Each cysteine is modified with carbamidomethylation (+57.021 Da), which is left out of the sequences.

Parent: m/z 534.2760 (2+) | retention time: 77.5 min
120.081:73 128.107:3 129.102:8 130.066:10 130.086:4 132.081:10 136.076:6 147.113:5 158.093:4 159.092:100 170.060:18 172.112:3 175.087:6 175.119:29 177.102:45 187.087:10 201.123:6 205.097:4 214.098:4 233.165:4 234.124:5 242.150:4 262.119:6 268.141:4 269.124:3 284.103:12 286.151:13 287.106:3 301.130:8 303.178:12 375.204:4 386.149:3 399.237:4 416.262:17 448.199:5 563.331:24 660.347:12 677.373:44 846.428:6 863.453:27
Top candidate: GFWNFLQR [99%]
Monoisotopic mass: 1066.5348 Da | Bonds covered: 6 of 7 | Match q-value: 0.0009 | Species: Treponema denticola | Residues whose order the peaks leave open: G1-F2
Matched peaks: Imm-F = 120.081, y1-NH3 = 158.093, Imm-W = 159.092, y1 = 175.119, a2 = 177.102, b2-H2O = 187.087, b2 = 205.097, NF-CO internal = 234.124, LQ internal = 242.150, NF internal = 262.119, y2-NH3 = 286.151, WN internal = 301.130, y2 = 303.178, NFL internal = 375.204, y3-NH3 = 399.237, y3 = 416.262, FWN internal = 448.199, y4 = 563.331, y5-NH3 = 660.347, y5 = 677.373, y6-NH3 = 846.428, y6 = 863.453

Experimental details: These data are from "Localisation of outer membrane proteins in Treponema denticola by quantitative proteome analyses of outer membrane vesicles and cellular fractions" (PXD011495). The sample is from Treponema denticola ATCC 35405. Sample conditions: strain: ATCC 35405. The peptides come from proteins digested with trypsin. MS instrument: Q Exactive | fragmentation: HCD.